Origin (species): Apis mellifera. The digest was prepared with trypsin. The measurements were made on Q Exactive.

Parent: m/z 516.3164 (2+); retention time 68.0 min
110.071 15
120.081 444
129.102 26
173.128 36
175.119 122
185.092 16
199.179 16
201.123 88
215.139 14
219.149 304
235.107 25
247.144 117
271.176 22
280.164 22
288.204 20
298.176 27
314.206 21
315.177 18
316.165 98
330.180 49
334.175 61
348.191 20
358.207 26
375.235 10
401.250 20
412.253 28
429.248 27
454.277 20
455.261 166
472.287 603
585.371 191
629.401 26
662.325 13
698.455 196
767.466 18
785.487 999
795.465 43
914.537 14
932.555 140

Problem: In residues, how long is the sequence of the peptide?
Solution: Residues: 9.

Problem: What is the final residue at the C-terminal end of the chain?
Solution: Arginine, i.e. R.

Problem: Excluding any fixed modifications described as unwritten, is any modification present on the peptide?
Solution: None.

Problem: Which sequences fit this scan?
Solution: VFSLIPSLR
Confidence in the match: confident, 99%
Not ruled out: none close

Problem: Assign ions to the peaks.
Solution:
y1	175.119
y2	288.204
y3	375.235
y4	472.287
y5	585.371
y6	698.455
y7	785.487
y8	932.555
b2	247.144
b3	334.175
y2-NH3	271.176
y3-NH3	358.207
y4-H2O	454.277
y4-NH3	455.261
y8-H2O	914.537
b3-H2O	316.165
b4-H2O	429.248
a2	219.149
int(SL-CO)	173.128
int(PS)	185.092
int(SL)	201.123
int(FS)	235.107
int(IPS-H2O)	280.164
int(IPS)	298.176
int(SLI)	314.206
int(FSL-H2O)	330.180
int(FSL)	348.191
imm F	120.081

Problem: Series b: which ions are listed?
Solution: b2 and b3.

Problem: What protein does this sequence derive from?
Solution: Acidic leucine-rich nuclear phosphoprotein 32 family member A isoform X1 (413280, A0A7M7IGS2), residues 140 to 148.

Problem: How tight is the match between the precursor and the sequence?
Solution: Using the theoretical m/z of 516.3160, one obtains an error of +0.7 ppm.

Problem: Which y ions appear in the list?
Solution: y1, y2, y3, y4, y5, y6, y7 and y8.